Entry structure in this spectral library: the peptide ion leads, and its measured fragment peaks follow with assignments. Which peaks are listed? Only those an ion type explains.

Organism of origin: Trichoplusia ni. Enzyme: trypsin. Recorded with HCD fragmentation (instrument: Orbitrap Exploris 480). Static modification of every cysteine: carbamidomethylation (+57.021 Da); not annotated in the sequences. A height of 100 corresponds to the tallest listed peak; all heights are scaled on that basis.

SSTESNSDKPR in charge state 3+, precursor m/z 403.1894
<peaks>
147.08	89 <a2+>
175.12	36 <y1+>
189.09	25 <internal ST>
202.08	26 <internal SN>
203.10	76 <internal TE-CO>
231.10	29 <internal TE>
272.17	82 <y2+>
400.27	86 <y3+>
457.72	65 <y8-H2O++>
466.73	40 <y8++>
515.30	42 <y4+>
517.25	46 <y9++>
602.33	54 <y5+>
716.38	57 <y6+>
803.41	100 <y7+>
914.44	25 <y8-H2O+>
</peaks>
Est. probability: 99%